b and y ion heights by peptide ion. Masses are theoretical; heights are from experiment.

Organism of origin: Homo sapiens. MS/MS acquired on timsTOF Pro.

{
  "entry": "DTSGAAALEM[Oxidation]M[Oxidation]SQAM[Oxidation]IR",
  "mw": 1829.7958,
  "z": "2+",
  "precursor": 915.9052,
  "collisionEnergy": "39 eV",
  "mzs": [435.238, 506.276, 503.210, 574.247, 288.203, 1257.564, 868.402, 687.331, 432.173, 963.409, 721.366, 1144.479, 1015.437, 816.373, 634.334, 1399.638, 1543.607, 1110.444, 1328.601, 1396.572],
  "intensities": [100, 90, 77, 60, 54, 54, 50, 44, 42, 38, 38, 36, 35, 27, 20, 20, 18, 17, 16, 7],
  "assignment": ["y3", "y4", "b6", "b7", "y2", "y10", "y7", "b8", "b5", "b10", "y6", "y9", "y8", "b9", "y5", "y12", "b15", "b11", "y11", "b14"]
}

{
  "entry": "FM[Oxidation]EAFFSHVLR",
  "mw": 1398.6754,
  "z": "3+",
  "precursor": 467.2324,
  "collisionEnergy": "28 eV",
  "mzs": [262.669, 611.362, 288.203, 524.330, 488.772, 495.191, 306.185, 379.719, 387.271, 758.431, 424.154, 295.111, 976.536, 905.499, 626.811, 453.253, 789.328],
  "intensities": [100, 96, 76, 71, 69, 64, 58, 55, 55, 53, 51, 44, 44, 42, 41, 8, 8],
  "assignment": ["y4 2+", "y5", "y2", "y4", "y8 2+", "b4", "y5 2+", "y6 2+", "y3", "y6", "b3", "b2", "y8", "y7", "y10 2+", "y7 2+", "b6"]
}

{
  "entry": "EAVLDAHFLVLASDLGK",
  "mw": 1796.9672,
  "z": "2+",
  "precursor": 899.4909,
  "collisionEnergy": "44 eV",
  "mzs": [703.398, 300.155, 599.304, 528.266, 317.218, 590.314, 736.362, 413.239, 883.431, 204.134, 432.245, 201.087, 996.515, 519.277, 802.467, 1208.667, 915.551, 1095.583, 1481.763, 1279.704, 1199.678, 1062.619, 1270.715, 1385.742],
  "intensities": [100, 96, 95, 91, 67, 64, 62, 57, 53, 50, 48, 46, 43, 40, 36, 35, 29, 29, 29, 22, 18, 8, 8, 7],
  "assignment": ["y7", "b3", "b6", "b5", "y3", "y6", "b7", "b4", "b8", "y2", "y4", "b2", "b9", "y5", "y8", "b11", "y9", "b10", "b14", "b12", "y11", "y10", "y12", "y13"]
}

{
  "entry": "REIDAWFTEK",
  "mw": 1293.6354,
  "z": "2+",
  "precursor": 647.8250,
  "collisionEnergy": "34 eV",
  "mzs": [377.203, 514.262, 524.271, 585.299, 276.155, 781.388, 1019.495, 918.447, 771.378, 399.235, 1148.537],
  "intensities": [100, 88, 69, 60, 57, 52, 49, 47, 40, 25, 16],
  "assignment": ["y3", "b4", "y4", "b5", "y2", "y6", "b8", "b7", "b6", "b3", "b9"]
}

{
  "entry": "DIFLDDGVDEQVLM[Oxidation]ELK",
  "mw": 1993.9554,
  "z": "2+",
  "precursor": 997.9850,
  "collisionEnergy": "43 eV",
  "mzs": [229.118, 376.187, 536.275, 604.298, 489.271, 649.359, 875.415, 876.486, 1120.555, 719.325, 748.427],
  "intensities": [100, 94, 69, 68, 63, 33, 33, 28, 27, 12, 11],
  "assignment": ["b2", "b3", "y4", "b5", "b4", "y5", "b8", "y7", "y9", "b6", "y6"]
}

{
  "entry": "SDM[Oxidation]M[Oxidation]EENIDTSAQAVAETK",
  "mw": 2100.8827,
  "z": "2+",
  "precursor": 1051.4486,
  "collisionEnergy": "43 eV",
  "mzs": [448.240, 547.309, 377.203, 618.346, 982.349, 869.265, 755.222, 746.404, 1120.548, 626.180, 248.160, 904.473, 817.441, 1484.552, 1198.424, 497.137, 1005.521, 1233.632, 1285.456, 1097.376, 1654.657, 1347.675, 1356.493, 350.102, 1476.718, 1605.760],
  "intensities": [100, 62, 53, 46, 44, 41, 38, 32, 31, 29, 27, 26, 23, 22, 20, 20, 19, 17, 17, 16, 12, 11, 10, 9, 6, 5],
  "assignment": ["y4", "y5", "y3", "y6", "b8", "b7", "b6", "y7", "y11", "b5", "y2", "y9", "y8", "b13", "b10", "b4", "y10", "y12", "b11", "b9", "b15", "y13", "b12", "b3", "y14", "y15"]
}

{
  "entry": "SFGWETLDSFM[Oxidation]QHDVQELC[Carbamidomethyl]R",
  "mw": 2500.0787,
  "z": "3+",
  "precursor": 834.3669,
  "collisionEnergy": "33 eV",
  "mzs": [947.925, 783.345, 840.859, 897.401, 1012.446, 607.251, 1133.996, 478.208, 292.129, 705.335, 739.829, 936.410, 821.383, 708.299, 1105.486, 1056.489, 577.276, 804.403, 898.883, 528.748, 666.295, 335.150, 919.430, 448.234, 235.108, 1184.548],
  "intensities": [100, 76, 70, 67, 62, 59, 54, 52, 50, 48, 39, 39, 37, 37, 33, 31, 30, 27, 26, 23, 21, 21, 21, 19, 17, 8],
  "assignment": ["y15 2+", "y12 2+", "y13 2+", "y14 2+", "y16 2+", "b5", "y18 2+", "b4", "b3", "y5", "y11 2+", "b8", "b7", "b6", "y17 2+", "y8", "y4", "y6", "b15 2+", "y8 2+", "y10 2+", "y2", "y7", "y3", "b2", "y9"]
}

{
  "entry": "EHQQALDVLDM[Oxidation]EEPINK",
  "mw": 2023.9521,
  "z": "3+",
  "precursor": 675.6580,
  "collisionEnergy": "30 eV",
  "mzs": [461.225, 411.691, 471.293, 438.710, 552.766, 354.177, 707.347, 991.440, 594.263, 600.335, 876.413, 921.442, 822.374, 777.841, 826.367, 1149.553, 648.798, 267.109, 602.300, 1104.524, 575.280, 1034.526, 374.240, 395.167, 261.156, 1425.631, 523.226, 729.378],
  "intensities": [100, 96, 93, 88, 62, 59, 57, 54, 51, 51, 46, 44, 42, 39, 37, 36, 35, 31, 31, 31, 27, 26, 21, 21, 15, 9, 8, 7],
  "assignment": ["b8 2+", "b7 2+", "y4", "y7 2+", "y9 2+", "b6 2+", "b6", "y8", "b5", "y5", "y7", "b8", "b7", "b13 2+", "b14 2+", "b10", "b11 2+", "b2", "y10 2+", "y9", "b10 2+", "b9", "y3", "b3", "y2", "b12", "b4", "y6"]
}

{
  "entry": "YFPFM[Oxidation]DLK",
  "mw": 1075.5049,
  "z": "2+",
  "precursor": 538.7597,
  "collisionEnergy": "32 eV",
  "mzs": [522.259, 766.380, 669.328, 375.224, 260.197, 555.260, 311.139, 913.449],
  "intensities": [100, 95, 48, 39, 32, 28, 19, 13],
  "assignment": ["y4", "y6", "y5", "y3", "y2", "b4", "b2", "y7"]
}

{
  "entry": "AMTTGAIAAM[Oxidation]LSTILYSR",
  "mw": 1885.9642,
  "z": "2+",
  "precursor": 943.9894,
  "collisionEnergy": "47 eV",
  "mzs": [752.430, 1048.517, 533.239, 425.214, 1170.619, 304.133, 538.298, 839.462, 952.546, 646.323, 262.151, 1241.656, 935.432, 788.397, 462.202, 1354.740, 717.360, 651.382, 1099.582],
  "intensities": [100, 73, 66, 65, 62, 59, 59, 59, 59, 54, 53, 49, 48, 47, 41, 29, 25, 12, 12],
  "assignment": ["y6", "b11", "b6", "y3", "y10", "b3", "y4", "y7", "y8", "b7", "y2", "y11", "b10", "b9", "b5", "y12", "b8", "y5", "y9"]
}

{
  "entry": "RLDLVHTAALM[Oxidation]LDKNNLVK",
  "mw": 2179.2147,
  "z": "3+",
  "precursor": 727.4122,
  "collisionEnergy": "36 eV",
  "mzs": [489.280, 597.372, 734.431, 545.822, 453.761, 367.719, 587.351, 906.516, 473.308, 246.181, 911.486, 619.340, 733.395, 792.432, 418.243, 715.446, 723.903, 943.557, 472.282, 977.553, 385.219, 1090.637, 854.464, 673.379, 1017.562, 797.443, 1274.714, 498.303, 830.473, 1090.593, 637.860, 835.478, 675.882],
  "intensities": [100, 67, 60, 59, 47, 45, 45, 43, 42, 40, 37, 36, 35, 35, 32, 32, 32, 32, 30, 30, 28, 26, 26, 25, 21, 19, 16, 16, 15, 15, 12, 7, 5],
  "assignment": ["b9 2+", "b5", "b6", "b10 2+", "b8 2+", "b6 2+", "y5", "b8", "y4", "y2", "b16 2+", "b11 2+", "b13 2+", "y14 2+", "b7 2+", "y6", "y13 2+", "y8", "y8 2+", "b9", "b3", "b10", "b15 2+", "y12 2+", "b18 2+", "b14 2+", "y11", "b4", "y7", "y9", "y11 2+", "b7", "b12 2+"]
}

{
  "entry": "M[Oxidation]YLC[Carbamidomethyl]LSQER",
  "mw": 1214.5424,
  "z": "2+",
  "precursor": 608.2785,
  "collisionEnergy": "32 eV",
  "mzs": [424.190, 519.252, 311.106, 792.367, 905.451, 632.336, 432.220, 1068.514, 697.305, 1041.438, 584.221],
  "intensities": [100, 86, 74, 70, 59, 54, 44, 34, 26, 22, 18],
  "assignment": ["b3", "y4", "b2", "y6", "y7", "y5", "y3", "y8", "b5", "b8", "b4"]
}

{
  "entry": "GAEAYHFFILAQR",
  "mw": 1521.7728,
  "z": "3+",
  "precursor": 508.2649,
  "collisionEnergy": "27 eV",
  "mzs": [894.520, 633.343, 516.293, 303.178, 487.299, 258.108, 697.864, 923.405, 374.215, 747.451, 597.825, 1036.489, 374.229, 776.336, 600.383, 629.268, 1031.578],
  "intensities": [100, 67, 66, 57, 52, 48, 48, 48, 47, 43, 39, 33, 32, 31, 22, 17, 8],
  "assignment": ["y7", "y10 2+", "y8 2+", "y2", "y4", "b3", "y11 2+", "b8", "y3", "y6", "y9 2+", "b9", "y6 2+", "b7", "y5", "b6", "y8"]
}